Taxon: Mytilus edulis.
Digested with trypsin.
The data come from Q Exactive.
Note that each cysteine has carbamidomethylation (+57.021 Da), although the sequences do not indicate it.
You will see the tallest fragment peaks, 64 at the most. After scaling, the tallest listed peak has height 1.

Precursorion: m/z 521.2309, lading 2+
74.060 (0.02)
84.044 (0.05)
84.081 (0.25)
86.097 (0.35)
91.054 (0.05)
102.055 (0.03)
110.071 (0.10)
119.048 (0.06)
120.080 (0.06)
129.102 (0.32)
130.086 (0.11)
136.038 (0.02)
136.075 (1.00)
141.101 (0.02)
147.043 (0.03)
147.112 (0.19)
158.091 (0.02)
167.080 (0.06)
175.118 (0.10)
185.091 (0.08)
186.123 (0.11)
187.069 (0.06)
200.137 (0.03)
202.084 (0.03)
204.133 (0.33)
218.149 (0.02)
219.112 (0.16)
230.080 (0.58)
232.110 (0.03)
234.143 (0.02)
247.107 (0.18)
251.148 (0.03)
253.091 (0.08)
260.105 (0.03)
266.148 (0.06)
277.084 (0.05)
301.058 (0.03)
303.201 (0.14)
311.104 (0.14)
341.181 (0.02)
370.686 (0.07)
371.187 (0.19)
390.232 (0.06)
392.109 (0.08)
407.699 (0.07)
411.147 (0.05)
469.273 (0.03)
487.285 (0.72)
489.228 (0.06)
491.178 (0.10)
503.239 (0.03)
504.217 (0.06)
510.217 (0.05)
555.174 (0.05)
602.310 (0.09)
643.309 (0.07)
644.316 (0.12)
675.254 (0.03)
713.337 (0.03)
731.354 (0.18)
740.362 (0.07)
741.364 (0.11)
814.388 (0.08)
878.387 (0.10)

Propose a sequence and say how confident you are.
YM[Oxidation]EDPSVGK, secure

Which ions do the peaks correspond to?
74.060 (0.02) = unassigned
84.044 (0.05) = Imm-E-H2O
84.081 (0.25) = Imm-K-NH3
86.097 (0.35) = unassigned
91.054 (0.05) = unassigned
102.055 (0.03) = Imm-E
110.071 (0.10) = unassigned
119.048 (0.06) = unassigned
120.080 (0.06) = unassigned
129.102 (0.32) = y1-H2O
130.086 (0.11) = y1-NH3
136.038 (0.02) = unassigned
136.075 (1.00) = Imm-Y
141.101 (0.02) = unassigned
147.043 (0.03) = unassigned
147.112 (0.19) = y1
158.091 (0.02) = unassigned
167.080 (0.06) = internal-PS-H2O
175.118 (0.10) = unassigned
185.091 (0.08) = internal-PS
186.123 (0.11) = y2-H2O
187.069 (0.06) = unassigned
200.137 (0.03) = unassigned
202.084 (0.03) = unassigned
204.133 (0.33) = y2
218.149 (0.02) = unassigned
219.112 (0.16) = unassigned
230.080 (0.58) = unassigned
232.110 (0.03) = unassigned
234.143 (0.02) = unassigned
247.107 (0.18) = b2-CH4SO
251.148 (0.03) = unassigned
253.091 (0.08) = unassigned
260.105 (0.03) = unassigned
266.148 (0.06) = unassigned
277.084 (0.05) = internal-M[Oxidation]E
301.058 (0.03) = unassigned
303.201 (0.14) = y3
311.104 (0.14) = b2
341.181 (0.02) = internal-PSVG
370.686 (0.07) = unassigned
371.187 (0.19) = unassigned
390.232 (0.06) = y4
392.109 (0.08) = internal-M[Oxidation]ED
407.699 (0.07) = unassigned
411.147 (0.05) = unassigned
469.273 (0.03) = y5-H2O
487.285 (0.72) = y5
489.228 (0.06) = p-CH4SO++
491.178 (0.10) = b4-CH4SO
503.239 (0.03) = unassigned
504.217 (0.06) = unassigned
510.217 (0.05) = unassigned
555.174 (0.05) = b4
602.310 (0.09) = y6
643.309 (0.07) = unassigned
644.316 (0.12) = unassigned
675.254 (0.03) = b6-CH4SO
713.337 (0.03) = y7-H2O
731.354 (0.18) = y7
740.362 (0.07) = unassigned
741.364 (0.11) = unassigned
814.388 (0.08) = y8-CH4SO
878.387 (0.10) = y8

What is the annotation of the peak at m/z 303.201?
The ion y3 gives the peak at m/z 303.201; it corresponds to the last 3 residues (VGK), charge 1+.